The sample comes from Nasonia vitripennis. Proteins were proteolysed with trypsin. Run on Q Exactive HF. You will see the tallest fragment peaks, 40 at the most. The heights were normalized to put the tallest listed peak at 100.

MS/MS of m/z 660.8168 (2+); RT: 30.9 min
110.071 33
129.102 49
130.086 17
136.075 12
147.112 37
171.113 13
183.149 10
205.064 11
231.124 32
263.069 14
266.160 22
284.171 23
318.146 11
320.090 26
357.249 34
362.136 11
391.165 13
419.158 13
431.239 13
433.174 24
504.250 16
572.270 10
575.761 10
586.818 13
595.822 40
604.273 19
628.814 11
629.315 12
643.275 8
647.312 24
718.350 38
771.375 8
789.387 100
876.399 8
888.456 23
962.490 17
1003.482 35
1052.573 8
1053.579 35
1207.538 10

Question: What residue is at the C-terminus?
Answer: K (lysine).

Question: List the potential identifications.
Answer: IGM[Oxidation]DVAASEFHK
Probability correct: 99%

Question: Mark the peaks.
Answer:
imm(H)	110.071
y1-H2O	129.102
y1-NH3	130.086
y1	147.112
b2	171.113
int(GM[Oxidation])	205.064
int(M[Oxidation]D)	263.069
y2-H2O	266.160
y2	284.171
b3	318.146
int(GM[Oxidation]D)	320.090
int(M[Oxidation]DV)	362.136
int(GM[Oxidation]DV)	419.158
y3	431.239
b4	433.174
y11-CH4SO 2+	572.270
y10 2+	575.761
y11 2+	604.273
parent-CH4SO 2+	628.814
parent-CH4SO 2+ isotope	629.315
y5	647.312
y6	718.350
y7-H2O	771.375
y7	789.387
y8	888.456
y9	1003.482
y11	1207.538

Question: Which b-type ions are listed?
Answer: b2, b3 and b4.

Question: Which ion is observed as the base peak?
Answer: m/z 789.387 is identified as y7, representing the last 7 residues (AASEFHK), charge 1+.